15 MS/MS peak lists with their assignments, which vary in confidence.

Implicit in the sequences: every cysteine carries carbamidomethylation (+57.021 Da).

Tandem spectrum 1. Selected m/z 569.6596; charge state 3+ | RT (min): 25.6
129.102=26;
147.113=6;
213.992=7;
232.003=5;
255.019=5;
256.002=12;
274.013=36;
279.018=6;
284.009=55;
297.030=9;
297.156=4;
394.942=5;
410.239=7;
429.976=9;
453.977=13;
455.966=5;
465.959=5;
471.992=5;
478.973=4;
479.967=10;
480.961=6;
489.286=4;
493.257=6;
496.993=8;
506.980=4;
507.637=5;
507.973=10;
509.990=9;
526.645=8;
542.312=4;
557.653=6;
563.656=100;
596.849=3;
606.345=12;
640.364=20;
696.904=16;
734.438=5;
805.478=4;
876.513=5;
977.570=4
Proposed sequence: EGKISSKTAAKLSTSAK [99%]
Modifications: none | Explained intensity: 51% | Backbone bonds with an ion: 12 of 16
Assignments: y_1-H2O at 129.102; y_1 at 147.113; b_3-H2O at 297.156; b_4-H2O at 410.239; y_10++ at 489.286; y_5 at 493.257; y_15+++ at 507.637; y_16+++ at 526.645; b_11-H2O++ at 542.312; precursor-H2O+++ at 563.656; y_12++ at 596.849; y_6 at 606.345; y_13++ at 640.364; y_14++ at 696.904; y_7 at 734.438; y_8 at 805.478; y_9 at 876.513; y_10 at 977.570

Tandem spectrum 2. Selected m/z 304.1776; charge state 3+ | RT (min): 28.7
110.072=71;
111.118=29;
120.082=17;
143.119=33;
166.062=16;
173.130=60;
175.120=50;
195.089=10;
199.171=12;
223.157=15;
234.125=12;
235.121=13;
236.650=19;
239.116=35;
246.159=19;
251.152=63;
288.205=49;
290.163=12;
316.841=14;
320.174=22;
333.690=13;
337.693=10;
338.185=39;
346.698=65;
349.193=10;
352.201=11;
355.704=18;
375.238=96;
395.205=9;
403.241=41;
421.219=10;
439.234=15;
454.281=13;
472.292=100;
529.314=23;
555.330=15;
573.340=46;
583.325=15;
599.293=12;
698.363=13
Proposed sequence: SLHTPSLR [99%]
Modifications: none | Explained intensity: 74% | Backbone bonds with an ion: 6 of 7
Assignments: H immonium at 110.072; a_2 at 173.130; y_1 at 175.120; LH-CO internal at 223.157; y_4++ at 236.650; HT internal at 239.116; LH internal at 251.152; y_2 at 288.205; b_3-H2O at 320.174; b_3 at 338.185; y_6-H2O++ at 346.698; LHT internal at 352.201; y_6++ at 355.704; y_3 at 375.238; y_7-H2O++ at 403.241; b_4-H2O at 421.219; b_4 at 439.234; y_4-H2O at 454.281; y_4 at 472.292; y_5-H2O at 555.330; y_5 at 573.340

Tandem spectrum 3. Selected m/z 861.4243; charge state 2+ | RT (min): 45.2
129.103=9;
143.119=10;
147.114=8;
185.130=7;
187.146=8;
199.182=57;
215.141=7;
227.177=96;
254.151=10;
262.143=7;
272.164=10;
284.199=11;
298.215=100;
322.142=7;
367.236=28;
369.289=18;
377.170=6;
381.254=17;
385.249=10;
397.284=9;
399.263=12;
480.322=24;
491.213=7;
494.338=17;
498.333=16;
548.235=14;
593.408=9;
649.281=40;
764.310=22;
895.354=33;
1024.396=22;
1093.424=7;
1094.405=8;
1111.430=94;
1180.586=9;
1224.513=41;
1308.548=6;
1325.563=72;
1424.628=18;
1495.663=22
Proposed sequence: ILAVTISEMDTGNDDK [99%]
Modifications: none | Explained intensity: 89% | Backbone bonds with an ion: 14 of 15
Assignments: y_1-H2O at 129.103; y_1 at 147.114; LA internal at 185.130; TI-CO internal at 187.146; a_2 at 199.182; TI internal at 215.141; b_2 at 227.177; AVT-H2O internal at 254.151; y_2 at 262.143; AVT internal at 272.164; LAV internal at 284.199; b_3 at 298.215; a_4 at 369.289; y_3 at 377.170; LAVT internal at 385.249; b_4 at 397.284; b_5-H2O at 480.322; y_4 at 491.213; b_5 at 498.333; y_5 at 548.235; b_6-H2O at 593.408; y_6 at 649.281; y_7 at 764.310; y_8 at 895.354; y_9 at 1024.396; y_10-H2O at 1093.424; y_10-NH3 at 1094.405; y_10 at 1111.430; y_11 at 1224.513; y_12 at 1325.563; y_13 at 1424.628; y_14 at 1495.663

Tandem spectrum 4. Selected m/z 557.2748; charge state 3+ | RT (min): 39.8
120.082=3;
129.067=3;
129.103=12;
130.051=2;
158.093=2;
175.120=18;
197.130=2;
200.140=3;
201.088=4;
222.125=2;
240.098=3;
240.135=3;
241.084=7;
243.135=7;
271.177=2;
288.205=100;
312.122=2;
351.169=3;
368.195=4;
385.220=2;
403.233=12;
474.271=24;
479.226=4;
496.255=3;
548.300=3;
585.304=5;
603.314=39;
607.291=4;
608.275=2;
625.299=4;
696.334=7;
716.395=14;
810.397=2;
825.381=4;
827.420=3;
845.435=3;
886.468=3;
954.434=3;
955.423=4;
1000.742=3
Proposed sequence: (pyro)-QKQQEAEELEADIR [99%]
Modifications: cyclisation to pyroglutamate on the N-terminus | Explained intensity: 83% | Backbone bonds with an ion: 12 of 13
Assignments: y_1-NH3 at 158.093; y_1 at 175.120; EA internal at 201.088; b_2-H2O at 222.125; b_2 at 240.135; EL internal at 243.135; y_2-NH3 at 271.177; y_2 at 288.205; b_3-NH3 at 351.169; b_3 at 368.195; y_3-H2O at 385.220; y_3 at 403.233; y_4 at 474.271; b_4-NH3 at 479.226; b_4 at 496.255; y_5-H2O at 585.304; y_5 at 603.314; b_5-H2O at 607.291; b_5-NH3 at 608.275; b_5 at 625.299; b_6 at 696.334; y_6 at 716.395; b_7 at 825.381; y_7 at 845.435

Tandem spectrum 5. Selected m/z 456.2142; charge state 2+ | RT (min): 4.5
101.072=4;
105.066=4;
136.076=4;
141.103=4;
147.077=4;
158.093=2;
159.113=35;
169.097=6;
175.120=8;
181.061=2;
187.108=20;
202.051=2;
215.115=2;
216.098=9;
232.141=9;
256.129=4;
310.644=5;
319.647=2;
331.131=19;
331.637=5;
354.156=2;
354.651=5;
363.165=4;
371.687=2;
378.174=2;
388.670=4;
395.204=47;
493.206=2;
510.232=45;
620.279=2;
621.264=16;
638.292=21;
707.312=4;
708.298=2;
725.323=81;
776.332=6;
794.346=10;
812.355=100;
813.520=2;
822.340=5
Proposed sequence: VSSQDYGR [99%]
Modifications: none | Explained intensity: 89% | Backbone bonds with an ion: 7 of 7
Assignments: Q immonium at 101.072; Y immonium at 136.076; y_1-NH3 at 158.093; a_2 at 159.113; b_2-H2O at 169.097; y_1 at 175.120; b_2 at 187.108; y_2-NH3 at 215.115; SQ internal at 216.098; y_2 at 232.141; b_3-H2O at 256.129; y_5-H2O++ at 310.644; y_5++ at 319.647; y_6-H2O++ at 354.156; y_6-NH3++ at 354.651; y_6++ at 363.165; y_3-NH3 at 378.174; y_3 at 395.204; y_4-NH3 at 493.206; y_4 at 510.232; y_5-H2O at 620.279; y_5-NH3 at 621.264; y_5 at 638.292; y_6-H2O at 707.312; y_6-NH3 at 708.298; y_6 at 725.323; y_7-H2O at 794.346; y_7 at 812.355

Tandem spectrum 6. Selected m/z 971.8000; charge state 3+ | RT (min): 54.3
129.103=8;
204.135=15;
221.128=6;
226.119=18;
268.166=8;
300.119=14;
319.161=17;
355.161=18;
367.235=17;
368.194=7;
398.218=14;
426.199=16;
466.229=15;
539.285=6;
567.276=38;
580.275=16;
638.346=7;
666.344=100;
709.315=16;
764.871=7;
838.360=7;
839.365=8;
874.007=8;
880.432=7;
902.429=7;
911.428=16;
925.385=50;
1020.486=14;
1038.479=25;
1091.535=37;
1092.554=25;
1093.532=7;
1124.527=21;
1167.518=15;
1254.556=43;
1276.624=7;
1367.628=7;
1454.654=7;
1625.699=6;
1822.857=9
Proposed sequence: SPDPGIVPQEAPVGNSLSELSEENFDGK selected as M+1 [90%]
Modifications: none | Explained intensity: 83% | Backbone bonds with an ion: 17 of 27
Assignments: y_1-H2O at 129.103; y_2 at 204.135; PQ internal at 226.119; PGI internal at 268.166; b_3 at 300.119; y_3 at 319.161; y_6++ at 355.161; PGIV internal at 367.235; PVGN internal at 368.194; PQEA internal at 426.199; y_4 at 466.229; a_6 at 539.285; b_6 at 567.276; y_5 at 580.275; a_7 at 638.346; b_7 at 666.344; y_6 at 709.315; y_7 at 838.360; y_7 M+1 at 839.365; y_17-H2O++ at 902.429; y_17++ at 911.428; y_8 at 925.385; b_10 at 1020.486; y_9 at 1038.479; b_11 at 1091.535; y_10 at 1167.518; y_11 at 1254.556; y_12 at 1367.628; y_13 at 1454.654

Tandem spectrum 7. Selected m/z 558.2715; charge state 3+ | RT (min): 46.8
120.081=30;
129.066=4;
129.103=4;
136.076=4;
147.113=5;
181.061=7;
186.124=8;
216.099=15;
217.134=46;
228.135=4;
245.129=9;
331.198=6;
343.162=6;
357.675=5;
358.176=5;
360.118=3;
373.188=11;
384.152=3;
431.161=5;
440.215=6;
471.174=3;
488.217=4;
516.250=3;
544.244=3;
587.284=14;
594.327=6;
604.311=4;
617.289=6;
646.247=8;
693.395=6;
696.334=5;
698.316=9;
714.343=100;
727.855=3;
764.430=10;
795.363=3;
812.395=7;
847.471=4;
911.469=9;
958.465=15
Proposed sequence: LNDPFQPFPGNDSPK [99%]
Modifications: none | Explained intensity: 73% | Backbone bonds with an ion: 10 of 14
Assignments: F immonium at 120.081; y_1-H2O at 129.103; y_1 at 147.113; PF-CO internal at 217.134; b_2 at 228.135; PF internal at 245.129; y_3 at 331.198; b_3 at 343.162; y_7++ at 357.675; PFQ internal at 373.188; PGND internal at 384.152; b_4 at 440.215; DPFQ internal at 488.217; b_5 at 587.284; y_6 at 617.289; y_7-H2O at 696.334; b_6-NH3 at 698.316; y_7 at 714.343; b_7-NH3 at 795.363; b_7 at 812.395; y_9 at 958.465

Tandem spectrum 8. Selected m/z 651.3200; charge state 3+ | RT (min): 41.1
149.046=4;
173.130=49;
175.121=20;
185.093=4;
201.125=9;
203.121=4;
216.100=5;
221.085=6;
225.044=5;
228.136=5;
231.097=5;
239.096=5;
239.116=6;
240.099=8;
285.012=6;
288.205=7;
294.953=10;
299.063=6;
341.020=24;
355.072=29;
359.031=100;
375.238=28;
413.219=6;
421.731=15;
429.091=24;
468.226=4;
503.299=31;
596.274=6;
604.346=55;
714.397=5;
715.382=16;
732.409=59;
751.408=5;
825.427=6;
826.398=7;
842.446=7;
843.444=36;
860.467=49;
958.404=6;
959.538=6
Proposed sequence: SLTNSETEMVQQTQSLR [99%]
Modifications: none | Explained intensity: 57% | Backbone bonds with an ion: 9 of 16
Assignments: a_2 at 173.130; y_1 at 175.121; b_2 at 201.125; TN internal at 216.100; VQ internal at 228.136; y_2 at 288.205; y_3 at 375.238; y_7-H2O++ at 421.731; y_4 at 503.299; y_5 at 604.346; y_6-H2O at 714.397; y_6-NH3 at 715.382; y_6 at 732.409; y_7-NH3 at 843.444; y_7 at 860.467; y_8 at 959.538

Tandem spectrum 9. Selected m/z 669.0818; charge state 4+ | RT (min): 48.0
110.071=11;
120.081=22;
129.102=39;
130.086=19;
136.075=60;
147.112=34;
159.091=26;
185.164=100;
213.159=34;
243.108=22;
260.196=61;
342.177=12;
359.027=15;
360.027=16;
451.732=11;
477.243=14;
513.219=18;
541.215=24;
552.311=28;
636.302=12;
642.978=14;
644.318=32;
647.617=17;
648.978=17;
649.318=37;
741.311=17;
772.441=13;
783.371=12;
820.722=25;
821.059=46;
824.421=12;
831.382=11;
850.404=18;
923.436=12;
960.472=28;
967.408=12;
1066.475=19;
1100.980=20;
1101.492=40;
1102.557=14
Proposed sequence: LVSGMQHPGSAGGVYETTQHFIDIK selected as M+1 [60%]
Assignments: H immonium at 110.071; F immonium at 120.081; y_1-H2O at 129.102; y_1-NH3 at 130.086; Y immonium at 136.075; y_1 at 147.112; a_2 at 185.164; b_2 at 213.159; y_2 at 260.196; y_23+++ at 820.722; y_23+++ M+1 at 821.059; y_18++ at 960.472

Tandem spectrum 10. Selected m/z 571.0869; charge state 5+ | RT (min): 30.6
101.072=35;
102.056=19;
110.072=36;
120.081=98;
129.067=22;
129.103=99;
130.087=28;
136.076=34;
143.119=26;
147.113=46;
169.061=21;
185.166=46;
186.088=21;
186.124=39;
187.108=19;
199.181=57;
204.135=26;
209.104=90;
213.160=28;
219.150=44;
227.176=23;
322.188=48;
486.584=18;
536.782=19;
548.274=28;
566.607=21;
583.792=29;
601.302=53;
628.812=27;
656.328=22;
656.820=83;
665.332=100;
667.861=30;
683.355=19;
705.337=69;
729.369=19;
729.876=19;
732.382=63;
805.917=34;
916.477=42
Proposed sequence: AHIVFDFHQAADGIQEQQRQEQAGK [90%]
Modifications: none | Explained intensity: 69% | Backbone bonds with an ion: 11 of 24
Assignments: Q immonium at 101.072; E immonium at 102.056; H immonium at 110.072; F immonium at 120.081; AG internal at 129.067; y_1-H2O at 129.103; y_1-NH3 at 130.087; y_1 at 147.113; IV-CO internal at 185.166; y_2-H2O at 186.124; y_2-NH3 at 187.108; y_2 at 204.135; b_2 at 209.104; IV internal at 213.160; b_3 at 322.188; y_9++ at 536.782; b_9++ at 548.274; b_10++ at 583.792; y_10++ at 601.302; y_11-H2O++ at 656.328; y_11-NH3++ at 656.820; y_11++ at 665.332; b_6 at 683.355; b_13++ at 705.337

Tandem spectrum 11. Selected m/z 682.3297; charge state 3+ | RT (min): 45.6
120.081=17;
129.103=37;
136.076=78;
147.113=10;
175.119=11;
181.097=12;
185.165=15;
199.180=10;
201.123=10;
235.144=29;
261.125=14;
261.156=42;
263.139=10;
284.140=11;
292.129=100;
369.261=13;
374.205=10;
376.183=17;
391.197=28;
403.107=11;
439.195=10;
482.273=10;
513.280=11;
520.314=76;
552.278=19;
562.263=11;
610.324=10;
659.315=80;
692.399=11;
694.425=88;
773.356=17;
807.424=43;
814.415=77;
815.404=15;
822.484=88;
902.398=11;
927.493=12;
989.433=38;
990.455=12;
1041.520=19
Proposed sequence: YVLHSVDLQSENPWDNK selected as M+1 [85%]
Modifications: none | Explained intensity: 43% | Backbone bonds with an ion: 12 of 16
Assignments: y_1-H2O at 129.103; Y immonium at 136.076; y_1 at 147.113; a_2 at 235.144; y_2 at 261.156; b_2 at 263.139; y_3 at 376.183; HSVD internal at 439.195; b_4 at 513.280; y_4 at 562.263; y_5 at 659.315; y_6 at 773.356; b_7 at 814.415; y_7 at 902.398; b_8 at 927.493; y_8 at 989.433

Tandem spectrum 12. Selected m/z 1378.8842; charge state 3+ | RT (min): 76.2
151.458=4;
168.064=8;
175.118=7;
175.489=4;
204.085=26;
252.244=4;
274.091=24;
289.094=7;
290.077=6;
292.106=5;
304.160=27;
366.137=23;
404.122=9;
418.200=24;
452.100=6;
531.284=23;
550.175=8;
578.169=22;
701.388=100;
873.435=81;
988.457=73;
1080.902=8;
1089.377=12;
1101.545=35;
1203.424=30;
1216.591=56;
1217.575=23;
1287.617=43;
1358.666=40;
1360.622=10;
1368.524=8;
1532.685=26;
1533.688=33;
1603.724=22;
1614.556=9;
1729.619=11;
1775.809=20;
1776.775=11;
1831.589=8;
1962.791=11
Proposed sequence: (ac)-CDNCPYNHNPDQADTDNNGEGDACAADIDGDGILNER [90%]
Modifications: acetylation on the N-terminus | Explained intensity: 47% | Backbone bonds with an ion: 9 of 36
Assignments: y_1 at 175.118; a_2 at 290.077; y_2 at 304.160; a_3 at 404.122; y_3 at 418.200; y_4 at 531.284; y_6 at 701.388; y_8 at 873.435; y_9 at 988.457; y_10 at 1101.545; y_12 at 1287.617

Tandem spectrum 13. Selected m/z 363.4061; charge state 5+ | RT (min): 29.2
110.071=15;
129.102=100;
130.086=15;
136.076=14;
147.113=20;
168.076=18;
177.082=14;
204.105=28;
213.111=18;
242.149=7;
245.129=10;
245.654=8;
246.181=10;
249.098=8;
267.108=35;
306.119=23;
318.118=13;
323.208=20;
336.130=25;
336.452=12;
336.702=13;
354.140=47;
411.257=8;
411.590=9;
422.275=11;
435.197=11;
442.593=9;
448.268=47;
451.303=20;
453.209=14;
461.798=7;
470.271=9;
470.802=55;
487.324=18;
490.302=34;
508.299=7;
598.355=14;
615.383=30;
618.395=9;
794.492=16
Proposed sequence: HESVEYKPPKKPFVK [99%]
Modifications: none | Explained intensity: 62% | Backbone bonds with an ion: 10 of 14
Assignments: H immonium at 110.071; y_1-H2O at 129.102; y_1-NH3 at 130.086; Y immonium at 136.076; y_1 at 147.113; PF internal at 245.129; y_4++ at 245.654; y_2 at 246.181; b_2-H2O at 249.098; b_2 at 267.108; KPP internal at 323.208; b_3-H2O at 336.130; b_3 at 354.140; y_10+++ at 411.257; y_10+++ M+1 at 411.590; y_7++ at 422.275; b_4-H2O at 435.197; KPPK internal at 451.303; b_4 at 453.209; y_8++ at 470.802; y_4 at 490.302; y_5 at 618.395

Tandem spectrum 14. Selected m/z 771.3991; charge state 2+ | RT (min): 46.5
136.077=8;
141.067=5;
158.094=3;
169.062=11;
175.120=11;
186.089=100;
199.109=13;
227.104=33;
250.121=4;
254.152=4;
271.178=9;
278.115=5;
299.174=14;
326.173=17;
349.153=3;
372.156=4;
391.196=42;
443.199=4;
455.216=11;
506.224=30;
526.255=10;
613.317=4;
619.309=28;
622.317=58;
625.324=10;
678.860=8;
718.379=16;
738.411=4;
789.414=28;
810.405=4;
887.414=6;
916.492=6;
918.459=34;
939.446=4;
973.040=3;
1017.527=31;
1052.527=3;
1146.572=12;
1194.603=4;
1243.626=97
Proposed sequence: ANIPEVEAVLN(deam)TDR [99%]
Modifications: deamidation on N11 | Explained intensity: 90% | Backbone bonds with an ion: 11 of 13
Assignments: a_2 at 158.094; b_2-NH3 at 169.062; y_1 at 175.120; b_2 at 186.089; PE-CO internal at 199.109; PE internal at 227.104; a_3 at 271.178; b_3 at 299.174; PEV internal at 326.173; y_3 at 391.196; PEVE internal at 455.216; y_4 at 506.224; PEVEA internal at 526.255; y_11-H2O++ at 613.317; y_5 at 619.309; y_11++ at 622.317; PEVEAV internal at 625.324; y_12++ at 678.860; y_6 at 718.379; y_7 at 789.414; y_8 at 918.459; y_9 at 1017.527; y_10 at 1146.572; y_11 at 1243.626

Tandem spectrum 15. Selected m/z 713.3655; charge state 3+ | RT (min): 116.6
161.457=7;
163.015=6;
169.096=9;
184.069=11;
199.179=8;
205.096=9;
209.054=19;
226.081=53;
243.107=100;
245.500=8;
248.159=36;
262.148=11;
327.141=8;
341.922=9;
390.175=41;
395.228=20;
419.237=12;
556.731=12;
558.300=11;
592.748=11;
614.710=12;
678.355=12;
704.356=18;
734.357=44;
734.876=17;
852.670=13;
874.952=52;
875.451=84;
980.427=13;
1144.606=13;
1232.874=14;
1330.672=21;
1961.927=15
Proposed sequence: NQFPALHWEHELGLAFTK [90%]
Modifications: none | Explained intensity: 66% | Backbone bonds with an ion: 6 of 17
Assignments: PA internal at 169.096; b_2-NH3 at 226.081; b_2 at 243.107; y_2 at 248.159; b_3 at 390.175; y_3 at 395.228; PALH internal at 419.237; PALHWE internal at 734.357; y_15++ at 874.952; y_15++ M+1 at 875.451; y_10 at 1144.606; y_11 at 1330.672

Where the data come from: The material is from Homo sapiens. Digestion of the proteins employed trypsin. Note that fragmentation was by HCD.